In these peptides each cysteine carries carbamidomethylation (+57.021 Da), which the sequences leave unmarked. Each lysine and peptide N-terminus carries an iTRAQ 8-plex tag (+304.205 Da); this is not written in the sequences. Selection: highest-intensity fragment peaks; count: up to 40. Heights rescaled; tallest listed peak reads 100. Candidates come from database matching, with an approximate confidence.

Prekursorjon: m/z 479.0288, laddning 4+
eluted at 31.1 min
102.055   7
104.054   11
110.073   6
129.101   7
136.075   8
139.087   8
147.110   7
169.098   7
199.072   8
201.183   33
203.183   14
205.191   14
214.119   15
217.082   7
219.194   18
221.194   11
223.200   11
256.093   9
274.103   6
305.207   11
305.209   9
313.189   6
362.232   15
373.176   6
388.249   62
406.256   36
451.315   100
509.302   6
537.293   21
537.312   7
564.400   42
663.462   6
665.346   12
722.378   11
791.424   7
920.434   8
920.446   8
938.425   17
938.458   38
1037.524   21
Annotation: y1 +K 451.315, y2 +L 564.400, y3 +V 663.462, b1 +T 406.256, b2 +M 537.293, b3 +Q 665.346, b4 +G 722.378, b6 +SE 938.458, b7 +V 1037.524, b6-18 920.446, a2 509.302, internal SE-18 199.072, internal VN 214.119, internal SE 217.082, internal GSE-18 256.093, internal GSE 274.103, imm(E) 102.055, imm(M) 104.054, tag ion 305.209
Leading candidate: TMQGSEVVNVLK
ID confidence: 99%
Formula: C69[13C]14H145N21[15N]2O25S | Calculated monoisotopic mass: 1912.0913 Da | Precursor mass error: -2.7 ppm | Intensity explained: 57% | Backbone bonds with an ion: 9 of 11 | From protein: BRO1 domain-containing protein (PDCD6IP, A0ABI7WEA7) | Residues: 542-553 | Species: Felis catus | Neutral mass: 1912.086 Da

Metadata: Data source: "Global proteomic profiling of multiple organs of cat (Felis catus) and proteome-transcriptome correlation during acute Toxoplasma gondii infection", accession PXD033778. Species: Felis catus. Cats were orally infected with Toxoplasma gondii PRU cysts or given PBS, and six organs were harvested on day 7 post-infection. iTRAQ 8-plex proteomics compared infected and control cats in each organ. Conditions of this sample: time: 7 days post-infection. The digestion used trypsin. Instrument | TripleTOF 5600.